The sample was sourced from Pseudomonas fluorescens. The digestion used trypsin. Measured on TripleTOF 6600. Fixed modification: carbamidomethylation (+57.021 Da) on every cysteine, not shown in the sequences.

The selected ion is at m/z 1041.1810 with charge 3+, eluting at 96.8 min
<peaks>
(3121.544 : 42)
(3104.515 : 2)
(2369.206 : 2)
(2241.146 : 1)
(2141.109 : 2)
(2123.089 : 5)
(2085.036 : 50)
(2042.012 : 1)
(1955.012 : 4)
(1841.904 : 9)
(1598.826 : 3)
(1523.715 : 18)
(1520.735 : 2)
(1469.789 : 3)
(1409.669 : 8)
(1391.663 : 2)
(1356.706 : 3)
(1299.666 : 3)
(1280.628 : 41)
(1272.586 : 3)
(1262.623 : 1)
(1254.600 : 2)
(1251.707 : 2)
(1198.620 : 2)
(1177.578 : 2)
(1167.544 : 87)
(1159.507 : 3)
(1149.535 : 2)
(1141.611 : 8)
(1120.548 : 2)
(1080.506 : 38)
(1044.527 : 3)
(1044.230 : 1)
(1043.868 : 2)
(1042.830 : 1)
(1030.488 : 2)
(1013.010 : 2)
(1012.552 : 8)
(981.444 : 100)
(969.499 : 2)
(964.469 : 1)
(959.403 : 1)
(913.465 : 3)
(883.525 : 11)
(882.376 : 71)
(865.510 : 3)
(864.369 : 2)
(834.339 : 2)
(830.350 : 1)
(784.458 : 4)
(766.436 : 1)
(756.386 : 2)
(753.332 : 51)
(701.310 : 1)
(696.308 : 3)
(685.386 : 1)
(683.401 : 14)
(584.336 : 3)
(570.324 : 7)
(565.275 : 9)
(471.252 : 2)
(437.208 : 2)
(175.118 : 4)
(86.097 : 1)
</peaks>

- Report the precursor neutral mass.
  3120.521 Da = 3 × (m/z − 1.00728).

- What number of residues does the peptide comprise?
  It contains 29 residues.

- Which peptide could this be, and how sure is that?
  - VGKEGVITVEEGTGLENELSVVEGMQFDR [99%]

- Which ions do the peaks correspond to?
  y8+ 981.444
y10+ 1167.544
y7+ 882.376
y6+ 753.332
precursor+ 3121.544
y11+ 1280.628
y9+ 1080.506
y13+ 1523.715
b7+ 683.401
b9+ 883.525
b18+ 1841.904
y4+ 565.275
b10+ 1012.552
b11+ 1141.611
y12+ 1409.669
b6+ 570.324
b21-H2O+ 2123.089
b8+ 784.458
y1+ 175.118
b19+ 1955.012
b14+ 1356.706
b15+ 1469.789
y5+ 696.308
b9-H2O+ 865.510
b13+ 1299.666
b16+ 1598.826
b23+ 2369.206
y12-H2O+ 1391.663
b12+ 1198.620
y10-H2O+ 1149.535
y3+ 437.208
y7-H2O+ 864.369
b20-NH3++ 1013.010
b5+ 471.252
b19-NH3++ 969.499
b21+ 2141.109
b20+ 2042.012
y11-H2O+ 1262.623
immonium L/I 86.097
b8-H2O+ 766.436